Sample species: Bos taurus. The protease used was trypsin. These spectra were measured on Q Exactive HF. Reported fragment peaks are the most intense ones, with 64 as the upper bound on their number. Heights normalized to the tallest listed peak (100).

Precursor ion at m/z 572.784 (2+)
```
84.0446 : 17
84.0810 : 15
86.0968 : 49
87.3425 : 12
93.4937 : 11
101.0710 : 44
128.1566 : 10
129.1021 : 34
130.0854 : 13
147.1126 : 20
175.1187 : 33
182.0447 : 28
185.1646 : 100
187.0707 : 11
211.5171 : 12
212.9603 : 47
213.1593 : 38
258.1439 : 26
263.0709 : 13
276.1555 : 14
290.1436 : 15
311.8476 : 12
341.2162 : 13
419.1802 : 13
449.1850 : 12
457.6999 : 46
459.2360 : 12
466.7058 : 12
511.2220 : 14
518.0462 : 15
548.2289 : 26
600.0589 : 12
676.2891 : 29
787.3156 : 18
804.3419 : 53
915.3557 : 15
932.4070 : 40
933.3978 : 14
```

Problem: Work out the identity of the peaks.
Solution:
- 175.12: y1
- 290.14: y2
- 419.18: y3
- 548.23: y4
- 676.29: y5
- 804.34: y6
- 932.41: y7
- 466.71: y7 2+
- 213.16: b2
- 341.22: b3
- 787.32: y6-NH3
- 457.70: y7-H2O 2+
- 185.16: a2
- 84.04: imm. E-H2O
- 86.10: imm. L/I
- 101.07: imm. Q

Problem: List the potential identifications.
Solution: VLQQQEEDR
Match confidence: firm, 99%

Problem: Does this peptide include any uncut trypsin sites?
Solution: Zero.